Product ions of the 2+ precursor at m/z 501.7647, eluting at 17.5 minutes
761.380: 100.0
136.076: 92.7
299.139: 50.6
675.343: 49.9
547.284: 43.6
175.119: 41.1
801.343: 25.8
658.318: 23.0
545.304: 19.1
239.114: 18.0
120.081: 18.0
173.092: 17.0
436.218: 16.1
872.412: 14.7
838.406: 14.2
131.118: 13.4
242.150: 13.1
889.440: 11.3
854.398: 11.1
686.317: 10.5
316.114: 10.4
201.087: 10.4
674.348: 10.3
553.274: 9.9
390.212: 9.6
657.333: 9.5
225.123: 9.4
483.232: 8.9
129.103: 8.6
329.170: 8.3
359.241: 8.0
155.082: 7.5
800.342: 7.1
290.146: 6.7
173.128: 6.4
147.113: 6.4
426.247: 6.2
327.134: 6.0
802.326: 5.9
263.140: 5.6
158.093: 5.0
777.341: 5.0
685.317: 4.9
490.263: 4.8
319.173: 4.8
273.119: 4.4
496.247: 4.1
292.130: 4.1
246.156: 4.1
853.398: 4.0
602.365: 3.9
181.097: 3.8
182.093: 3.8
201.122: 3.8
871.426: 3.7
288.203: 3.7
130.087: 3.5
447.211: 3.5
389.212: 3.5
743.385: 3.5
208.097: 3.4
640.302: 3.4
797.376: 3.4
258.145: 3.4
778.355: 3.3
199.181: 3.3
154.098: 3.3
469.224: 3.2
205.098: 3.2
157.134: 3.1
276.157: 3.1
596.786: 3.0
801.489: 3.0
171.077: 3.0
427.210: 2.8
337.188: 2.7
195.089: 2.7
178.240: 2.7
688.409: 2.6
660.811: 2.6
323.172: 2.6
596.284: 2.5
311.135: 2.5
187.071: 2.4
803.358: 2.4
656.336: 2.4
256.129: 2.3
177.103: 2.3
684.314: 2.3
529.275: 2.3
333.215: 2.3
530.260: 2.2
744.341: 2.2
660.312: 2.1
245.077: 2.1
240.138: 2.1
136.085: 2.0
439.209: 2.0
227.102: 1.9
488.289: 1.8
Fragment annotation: 175.119 = y1 +R; 246.156 = y2 +A; 359.241 = y3 +L; 545.304 = y5 +GE; 674.348 = y6 +E; 761.380 = y7 +S; 889.440 = y8 +Q; 242.150 = b2 +IQ; 158.093 = y1-NH3; 656.336 = y6-H2O; 871.426 = y8-H2O; 872.412 = y8-NH3; 436.218 = y8-H2O 2+; 225.123 = b2-NH3; 316.114 = EGE internal
Putative IDs:
1) IQSEGELAR | 99%
Modifications: none
Molecular formula: C41H71N13O16
Monoisotopic mass: 1001.5142 Da
Precursor error: +0.7 ppm
Cleavages seen: 7 of 8
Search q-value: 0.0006
Precursor neutral mass: 1001.515 Da
Likely co-fragmented peptide: YYQGTVDR (2+, m/z 501.24): 290.146 = y2; 327.134 = b2; 389.212 = y3; 490.263 = y4; 547.284 = y5; 675.343 = y6; 838.406 = y7

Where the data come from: The biological material was derived from Moorella thermoacetica ATCC 39073. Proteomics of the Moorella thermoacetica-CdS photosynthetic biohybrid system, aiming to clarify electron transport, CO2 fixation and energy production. Recorded for this sample: strain: ATCC 39073. The digest was prepared with trypsin. Recorded with HCD fragmentation (instrument: Orbitrap Fusion Lumos).